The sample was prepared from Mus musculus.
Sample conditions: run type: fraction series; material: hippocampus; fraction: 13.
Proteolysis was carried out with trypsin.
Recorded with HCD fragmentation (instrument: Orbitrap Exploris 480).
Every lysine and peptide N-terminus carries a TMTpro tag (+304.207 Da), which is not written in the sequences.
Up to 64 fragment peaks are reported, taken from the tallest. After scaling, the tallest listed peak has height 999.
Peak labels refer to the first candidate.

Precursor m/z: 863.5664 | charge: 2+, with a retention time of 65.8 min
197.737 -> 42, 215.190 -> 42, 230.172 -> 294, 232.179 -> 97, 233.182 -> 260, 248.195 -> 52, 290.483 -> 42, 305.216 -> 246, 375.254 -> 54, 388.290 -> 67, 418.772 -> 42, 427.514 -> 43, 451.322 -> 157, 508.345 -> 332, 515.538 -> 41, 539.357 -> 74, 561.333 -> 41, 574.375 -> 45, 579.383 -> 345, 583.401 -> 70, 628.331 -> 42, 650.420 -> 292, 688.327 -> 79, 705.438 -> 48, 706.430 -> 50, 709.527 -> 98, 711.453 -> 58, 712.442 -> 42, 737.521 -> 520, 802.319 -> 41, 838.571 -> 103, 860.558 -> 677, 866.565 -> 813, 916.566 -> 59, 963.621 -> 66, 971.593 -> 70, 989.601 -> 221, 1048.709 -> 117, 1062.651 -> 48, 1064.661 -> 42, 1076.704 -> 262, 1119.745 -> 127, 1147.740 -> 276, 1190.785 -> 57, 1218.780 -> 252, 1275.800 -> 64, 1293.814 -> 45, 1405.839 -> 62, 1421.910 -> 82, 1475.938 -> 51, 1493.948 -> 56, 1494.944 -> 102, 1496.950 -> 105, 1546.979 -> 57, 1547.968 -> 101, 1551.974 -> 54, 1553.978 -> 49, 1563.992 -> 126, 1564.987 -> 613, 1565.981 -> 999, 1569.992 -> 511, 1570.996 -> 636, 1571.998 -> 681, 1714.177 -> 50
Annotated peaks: 451.322 (y1); 508.345 (y2); 579.383 (y3); 650.420 (y4); 860.558 (y6); 989.601 (y7); 737.521 (b1); 866.565 (b2); 963.621 (b3); 1076.704 (b4); 1147.740 (b5); 574.375 (b5++); 1218.780 (b6); 1275.800 (b7); 971.593 (y7-H2O); 709.527 (a1); 838.571 (a2); 1048.709 (a4); 1119.745 (a5); 1190.785 (a6); 305.216 (tag ion)
Candidate: KEPLAAGK (prob. 0.99)
PTMs: only the fixed ones; Monoisotopic mass: 1725.0970 Da; Intensity explained: 46%; Bond coverage: 7 of 7; From protein: Microtubule-associated protein 1B (Map1b, P14873); Protein's organism: Mus musculus; Stretches of unproven order: none